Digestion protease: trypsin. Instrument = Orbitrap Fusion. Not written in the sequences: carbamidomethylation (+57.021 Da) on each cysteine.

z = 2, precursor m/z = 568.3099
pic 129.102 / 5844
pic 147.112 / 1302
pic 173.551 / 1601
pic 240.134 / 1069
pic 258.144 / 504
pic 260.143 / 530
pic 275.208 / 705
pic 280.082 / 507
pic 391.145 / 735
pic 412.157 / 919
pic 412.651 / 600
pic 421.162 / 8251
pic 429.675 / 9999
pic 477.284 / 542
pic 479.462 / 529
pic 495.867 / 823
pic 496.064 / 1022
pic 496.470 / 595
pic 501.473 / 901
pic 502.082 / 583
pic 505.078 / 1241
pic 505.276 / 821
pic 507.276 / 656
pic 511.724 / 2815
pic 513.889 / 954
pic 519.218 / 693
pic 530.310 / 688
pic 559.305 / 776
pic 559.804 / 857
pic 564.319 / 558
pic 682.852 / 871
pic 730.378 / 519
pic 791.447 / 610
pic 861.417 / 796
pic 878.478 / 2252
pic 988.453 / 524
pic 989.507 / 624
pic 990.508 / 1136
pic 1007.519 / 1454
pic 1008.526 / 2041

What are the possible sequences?
1. KESGGLSAMKK | 99%

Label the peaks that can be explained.
129.102 = y_1-H2O, 147.112 = y_1, 240.134 = b_2-H2O, 258.144 = b_2, 275.208 = y_2, 477.284 = y_4, 559.305 = precursor-H2O++, 559.804 = precursor-NH3++, 564.319 = y_5, 730.378 = b_8, 791.447 = y_8, 861.417 = b_9, 878.478 = y_9, 989.507 = b_10, 990.508 = y_10-NH3, 1007.519 = y_10

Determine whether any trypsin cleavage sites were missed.
Uncut after K1 and K10; total 2.

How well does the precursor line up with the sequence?
That is an error of -1.3 ppm, since the calculated m/z is 568.3106.

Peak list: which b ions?
b2, b8, b9 and b10.